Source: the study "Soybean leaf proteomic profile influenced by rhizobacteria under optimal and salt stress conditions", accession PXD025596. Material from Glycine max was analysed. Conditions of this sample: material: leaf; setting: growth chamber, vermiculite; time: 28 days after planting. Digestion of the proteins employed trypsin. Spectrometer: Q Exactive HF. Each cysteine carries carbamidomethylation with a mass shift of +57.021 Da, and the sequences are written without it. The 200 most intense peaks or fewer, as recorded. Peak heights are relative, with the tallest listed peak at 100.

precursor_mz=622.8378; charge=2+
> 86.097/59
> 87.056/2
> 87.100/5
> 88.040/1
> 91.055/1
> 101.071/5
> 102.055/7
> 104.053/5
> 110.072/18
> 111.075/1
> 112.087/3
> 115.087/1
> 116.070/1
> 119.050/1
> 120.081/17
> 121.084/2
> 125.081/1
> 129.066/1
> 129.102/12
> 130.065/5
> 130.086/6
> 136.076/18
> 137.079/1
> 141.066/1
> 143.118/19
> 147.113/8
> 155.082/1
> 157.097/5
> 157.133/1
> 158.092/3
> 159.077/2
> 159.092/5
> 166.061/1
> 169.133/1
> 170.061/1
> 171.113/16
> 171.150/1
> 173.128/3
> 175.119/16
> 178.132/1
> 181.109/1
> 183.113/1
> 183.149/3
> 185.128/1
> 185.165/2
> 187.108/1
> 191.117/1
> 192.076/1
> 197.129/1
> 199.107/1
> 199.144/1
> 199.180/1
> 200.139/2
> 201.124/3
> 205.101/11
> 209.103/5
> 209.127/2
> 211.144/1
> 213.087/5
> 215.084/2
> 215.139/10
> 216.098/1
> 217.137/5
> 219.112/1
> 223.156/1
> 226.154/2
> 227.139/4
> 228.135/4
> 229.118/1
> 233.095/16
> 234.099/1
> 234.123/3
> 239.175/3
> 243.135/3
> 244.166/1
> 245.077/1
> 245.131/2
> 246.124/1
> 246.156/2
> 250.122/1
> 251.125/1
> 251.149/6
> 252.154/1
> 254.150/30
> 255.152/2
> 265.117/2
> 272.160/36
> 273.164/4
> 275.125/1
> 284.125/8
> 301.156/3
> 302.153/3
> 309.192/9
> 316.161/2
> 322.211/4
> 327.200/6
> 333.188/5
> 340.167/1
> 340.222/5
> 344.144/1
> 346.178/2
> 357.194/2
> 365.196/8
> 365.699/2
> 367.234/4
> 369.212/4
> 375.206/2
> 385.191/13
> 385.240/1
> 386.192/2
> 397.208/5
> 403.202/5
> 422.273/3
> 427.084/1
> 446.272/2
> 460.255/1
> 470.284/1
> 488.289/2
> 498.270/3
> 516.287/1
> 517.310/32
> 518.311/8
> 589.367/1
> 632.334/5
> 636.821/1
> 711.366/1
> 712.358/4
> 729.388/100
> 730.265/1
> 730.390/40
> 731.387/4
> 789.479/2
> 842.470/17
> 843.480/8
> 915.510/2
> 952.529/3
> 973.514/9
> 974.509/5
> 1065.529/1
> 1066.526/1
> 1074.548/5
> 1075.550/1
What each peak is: y7 729.388; immonium L/I 86.097; y7 M+1 730.390; b3 272.160; y5 517.310; b3-18 254.150; a2 143.118; y8 842.470; b2 171.113; int TM 233.095; y1 175.119; b4-18 385.191; int TM-28 205.101; int LT 215.139; y9 973.514; y5 M+1 518.311; y8 M+1 843.480; y7^2+ 365.196; int PDA 284.125; b4 403.202; y3 333.188; immonium M 104.053; int ML-28 217.137; y6 632.334; y9 M+1 974.509; int PD 213.087; immonium L/I M+1 87.100; int LPDA 397.208; y7 M+2 731.387; b3 M+1 273.164; y7-17 712.358; int IS-28 173.128; int IS 201.124; b5-18 498.270; int LP-28 183.149; y1-17 158.092; immonium R-17 112.087; b4-18 M+1 386.192; y2 246.156; y3-17 316.161; int SA 159.077; int ML 245.131; y4 446.272; int TM-18 215.084; b3-18 M+1 255.152; int LTM 346.178; y7^2+ M+1 365.699; a4 375.206; a5 488.289; int LT-18 197.129; int LP 211.144; immonium D 88.040; b5 516.287; a3 244.166; int AI 185.128; int AI-28 157.133; int TM M+1 234.099; int IS-18 183.113; int SA-18 141.066
Proposed peptide: GLTMLPDAISAR
Est. probability: 99%
Molecular formula: C53H93N15O17S | Intensity explained: 69% | Bond coverage: 10 of 11 | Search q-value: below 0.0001 | Protein match: Protoporphyrinogen oxidase (LOC100810190, A0A0R4J461) | Location: 288-299